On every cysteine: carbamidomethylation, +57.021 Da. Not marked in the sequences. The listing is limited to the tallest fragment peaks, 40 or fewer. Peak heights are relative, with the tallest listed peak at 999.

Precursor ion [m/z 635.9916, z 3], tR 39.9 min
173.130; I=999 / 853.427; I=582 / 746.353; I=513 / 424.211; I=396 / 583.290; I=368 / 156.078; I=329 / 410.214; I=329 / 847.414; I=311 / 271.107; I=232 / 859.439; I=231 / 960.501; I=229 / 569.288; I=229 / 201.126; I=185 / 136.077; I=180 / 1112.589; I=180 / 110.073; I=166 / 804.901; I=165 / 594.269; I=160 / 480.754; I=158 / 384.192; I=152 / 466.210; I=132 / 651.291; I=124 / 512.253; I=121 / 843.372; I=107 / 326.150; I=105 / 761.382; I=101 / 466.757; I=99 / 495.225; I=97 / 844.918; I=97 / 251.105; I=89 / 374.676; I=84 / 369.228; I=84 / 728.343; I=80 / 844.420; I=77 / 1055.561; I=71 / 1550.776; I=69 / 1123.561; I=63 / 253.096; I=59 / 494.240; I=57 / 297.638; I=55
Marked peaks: 156.078 [y1 +H] | 271.107 [y2 +D] | 384.192 [y3 +L] | 512.253 [y4 +Q] | 583.290 [y5 +A] | 746.353 [y6 +Y] | 859.439 [y7 +I] | 1055.561 [y9 +PV] | 1112.589 [y10 +G] | 761.382 [y14^2+] | 804.901 [y15^2+ +S] | 853.427 [y16^2+ +P] | 569.288 [y16^3+] | 201.126 [b2 +SL] | 253.096 [y2-18] | 494.240 [y4-18] | 495.225 [y4-17] | 728.343 [y6-18] | 844.420 [y16-18^2+] | 844.918 [y16-17^2+] | 173.130 [a2] | 466.210 [PSGSH internal] | 594.269 [PSGSHQ internal] | 110.073 [Imm-H] | 136.077 [Imm-Y]
Hits:
  SLPSGSHQGPVIYAQLDH	99%
Modified residues: none; Elemental formula: C84H128N24O27; Monoisotopic mass: 1904.9381 Da; Matched intensity: 71%; Backbone bonds with an ion: 12 of 17; Protein: Myelin protein zero-like protein 1 (MPZL1, O95297); Location: 229-246; Organism: Homo sapiens; Neutral mass: 1904.953 Da; Residues the ladder does not order: S1-L2, G5-Q8, P10-V11

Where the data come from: Taxonomy: Homo sapiens. Frag. method: HCD.